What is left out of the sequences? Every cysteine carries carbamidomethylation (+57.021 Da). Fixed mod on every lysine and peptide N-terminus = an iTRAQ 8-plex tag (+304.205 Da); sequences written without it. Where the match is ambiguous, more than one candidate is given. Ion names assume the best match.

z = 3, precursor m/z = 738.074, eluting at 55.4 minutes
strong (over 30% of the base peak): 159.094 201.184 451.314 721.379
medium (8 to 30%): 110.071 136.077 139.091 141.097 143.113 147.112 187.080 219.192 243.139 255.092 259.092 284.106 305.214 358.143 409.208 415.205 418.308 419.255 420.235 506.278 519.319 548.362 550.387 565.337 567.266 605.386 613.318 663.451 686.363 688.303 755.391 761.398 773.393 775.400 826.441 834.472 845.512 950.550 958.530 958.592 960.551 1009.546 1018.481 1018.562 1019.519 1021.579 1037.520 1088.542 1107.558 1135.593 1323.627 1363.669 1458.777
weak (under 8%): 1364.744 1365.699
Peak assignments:
- 451.314: y1
- 550.387: y2
- 419.255: b1
- 721.379: b4
- 834.472: b5
- 1135.593: b8
- 159.094: immonium W
- 305.214: cleaved tag
Possible peptides:
1) NSTNIDSVIDWLVK (99%)
Molecular formula: C85[13C]14H162N24[15N]2O30 | Matched intensity: 25% | Bonds covered: 6 of 13 | Precursor neutral mass: 2211.200 Da

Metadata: Sample: Arachis hypogaea. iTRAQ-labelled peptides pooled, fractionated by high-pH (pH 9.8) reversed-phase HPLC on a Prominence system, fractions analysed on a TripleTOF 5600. Sample details: run type: fraction series; material: shell; extract: high-pH reversed-phase peptide fraction; itraq channels: mixed treatment conditions. Cleavage enzyme: trypsin. Mass spectrometer: TripleTOF 5600.